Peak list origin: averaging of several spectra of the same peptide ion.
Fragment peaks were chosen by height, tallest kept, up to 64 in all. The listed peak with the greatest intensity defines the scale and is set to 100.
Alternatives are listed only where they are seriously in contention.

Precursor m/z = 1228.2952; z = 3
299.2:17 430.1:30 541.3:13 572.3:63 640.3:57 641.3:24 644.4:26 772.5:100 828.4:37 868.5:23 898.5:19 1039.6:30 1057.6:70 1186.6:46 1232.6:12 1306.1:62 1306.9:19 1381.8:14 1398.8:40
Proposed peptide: Q[Gln->pyro-Glu]YGPAASAVILPQLTSQNVTFDNVQN[Deamidated]AVGADLQIR 55%
Explained peaks:
299.2 17 unassigned
430.1 30 unassigned
541.3 13 unassigned
572.3 63 unassigned
640.3 57 b7-H2O+
641.3 24 unassigned
644.4 26 y5+
772.5 100 y7+
828.4 37 b9+
868.5 23 unassigned
898.5 19 unassigned
1039.6 30 y10-H2O+
1057.6 70 y10+
1186.6 46 unassigned
1232.6 12 unassigned
1306.1 62 unassigned
1306.9 19 unassigned
1381.8 14 y13-NH3+
1398.8 40 y13+

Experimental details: Sample organism: Escherichia coli. Fragmentation technique: HCD. Fragment tolerance: 0.5 m/z.